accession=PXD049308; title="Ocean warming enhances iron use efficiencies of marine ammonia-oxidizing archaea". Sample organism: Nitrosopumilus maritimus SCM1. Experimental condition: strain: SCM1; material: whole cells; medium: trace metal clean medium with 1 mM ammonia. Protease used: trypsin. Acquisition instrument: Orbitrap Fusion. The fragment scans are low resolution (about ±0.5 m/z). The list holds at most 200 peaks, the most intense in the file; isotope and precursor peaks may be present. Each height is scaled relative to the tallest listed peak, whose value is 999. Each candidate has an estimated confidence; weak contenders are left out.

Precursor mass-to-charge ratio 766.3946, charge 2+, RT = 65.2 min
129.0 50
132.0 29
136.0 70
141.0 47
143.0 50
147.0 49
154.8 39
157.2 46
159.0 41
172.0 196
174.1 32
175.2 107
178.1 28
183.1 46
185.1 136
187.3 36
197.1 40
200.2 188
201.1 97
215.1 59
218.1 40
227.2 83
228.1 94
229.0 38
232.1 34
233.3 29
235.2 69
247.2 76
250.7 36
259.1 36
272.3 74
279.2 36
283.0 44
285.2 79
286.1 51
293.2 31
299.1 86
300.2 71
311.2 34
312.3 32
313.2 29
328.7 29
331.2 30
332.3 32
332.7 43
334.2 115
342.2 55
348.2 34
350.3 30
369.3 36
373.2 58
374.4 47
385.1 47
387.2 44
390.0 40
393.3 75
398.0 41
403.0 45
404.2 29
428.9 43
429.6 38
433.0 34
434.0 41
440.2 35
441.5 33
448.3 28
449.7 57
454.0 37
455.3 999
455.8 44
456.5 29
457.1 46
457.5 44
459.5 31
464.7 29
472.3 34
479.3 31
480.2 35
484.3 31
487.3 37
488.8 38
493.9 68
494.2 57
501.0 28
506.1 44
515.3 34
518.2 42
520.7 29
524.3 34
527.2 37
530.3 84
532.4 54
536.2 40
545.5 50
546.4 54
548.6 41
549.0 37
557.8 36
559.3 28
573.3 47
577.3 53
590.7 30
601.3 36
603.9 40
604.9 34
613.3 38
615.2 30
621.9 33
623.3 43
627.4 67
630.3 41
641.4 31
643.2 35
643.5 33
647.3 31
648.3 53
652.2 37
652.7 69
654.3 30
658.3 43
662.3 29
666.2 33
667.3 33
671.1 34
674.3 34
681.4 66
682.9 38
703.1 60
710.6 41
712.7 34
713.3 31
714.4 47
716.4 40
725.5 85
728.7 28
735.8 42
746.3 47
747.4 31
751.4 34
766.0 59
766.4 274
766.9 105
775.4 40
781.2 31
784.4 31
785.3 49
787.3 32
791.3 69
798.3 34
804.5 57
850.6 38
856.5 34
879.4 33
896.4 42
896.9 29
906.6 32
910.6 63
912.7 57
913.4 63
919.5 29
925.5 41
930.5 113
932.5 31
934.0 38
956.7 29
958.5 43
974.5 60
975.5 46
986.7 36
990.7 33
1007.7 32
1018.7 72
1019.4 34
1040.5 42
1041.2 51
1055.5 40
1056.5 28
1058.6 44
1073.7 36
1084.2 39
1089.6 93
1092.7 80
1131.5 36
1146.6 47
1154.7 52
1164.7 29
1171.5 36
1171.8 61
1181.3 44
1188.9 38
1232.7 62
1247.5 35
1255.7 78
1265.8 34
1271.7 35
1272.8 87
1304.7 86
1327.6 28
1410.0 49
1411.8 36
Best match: NIGTGDGINIAIMDK (prob. 90%)
Mods: none | Chemical formula: C64H110N18O23S | Monoisotopic mass: 1530.7712 Da | Mass error: +2.3 ppm | Explained intensity: 9% | Bonds covered: 8 of 14 | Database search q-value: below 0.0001 | Protein match: Proteasome subunit beta 2 (psmB2, A9A2U7) | Taxon: Nitrosopumilus maritimus | Observed mass: 1530.775 Da | Order not fixed by the main ion series: N1-I2, G7-I8, N9-I10, A11-I12, M13-K15
Peak assignments: a2 (200.2) | b2 (228.1) | b3 (285.2) | b4-NH3 (369.3) | y3 (393.3) | a6 (530.3) | y5 (577.3) | y7 (804.5) | y9 (974.5) | y9+i (975.5) | y10 (1089.6) | y11 (1146.6) | y13 (1304.7)